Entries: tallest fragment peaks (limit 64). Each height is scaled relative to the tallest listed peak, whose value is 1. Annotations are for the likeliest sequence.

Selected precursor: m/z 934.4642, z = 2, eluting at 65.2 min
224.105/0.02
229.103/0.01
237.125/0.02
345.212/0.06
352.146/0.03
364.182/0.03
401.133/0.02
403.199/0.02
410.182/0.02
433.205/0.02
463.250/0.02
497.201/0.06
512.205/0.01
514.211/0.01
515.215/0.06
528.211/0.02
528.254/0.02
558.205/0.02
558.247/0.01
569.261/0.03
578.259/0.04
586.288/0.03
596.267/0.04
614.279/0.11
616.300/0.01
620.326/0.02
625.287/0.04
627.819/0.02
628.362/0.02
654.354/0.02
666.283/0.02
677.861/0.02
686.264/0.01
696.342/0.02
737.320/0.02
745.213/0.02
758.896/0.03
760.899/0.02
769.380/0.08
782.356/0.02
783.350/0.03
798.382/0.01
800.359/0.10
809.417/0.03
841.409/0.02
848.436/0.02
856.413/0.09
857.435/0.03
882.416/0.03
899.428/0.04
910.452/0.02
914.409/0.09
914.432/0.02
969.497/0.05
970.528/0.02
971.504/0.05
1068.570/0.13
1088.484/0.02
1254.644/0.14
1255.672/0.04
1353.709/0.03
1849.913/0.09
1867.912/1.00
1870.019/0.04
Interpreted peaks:
345.212	y3 +PTK
654.354	y6 +THA
769.380	y7 +D
856.413	y8 +S
969.497	y9 +L
1068.570	y10 +V
1254.644	y11 +W
627.819	y11 2+
1353.709	y12 +V
758.896	y13 2+ +Y
809.417	y14 2+ +T
352.146	b3 +SYT
515.215	b4 +Y
614.279	b5 +V
800.359	b6 +W
899.428	b7 +V
497.201	b4-H2O
596.267	b5-H2O
782.356	b6-H2O
586.288	a5
1867.912	parent
364.182	internal TYV
Possible sequences:
#1 SYTYVWVLSDTHAPTK	almost certain
Theoretical neutral mass: 1866.9152 Da
Error: -0.7 ppm
Backbone bonds with an ion: 10 of 15
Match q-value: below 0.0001
Measured neutral mass: 1866.914 Da

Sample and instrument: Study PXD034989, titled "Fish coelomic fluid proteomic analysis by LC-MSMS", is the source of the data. Digestion of the proteins employed trypsin. The mass spectrometer was timsTOF Pro.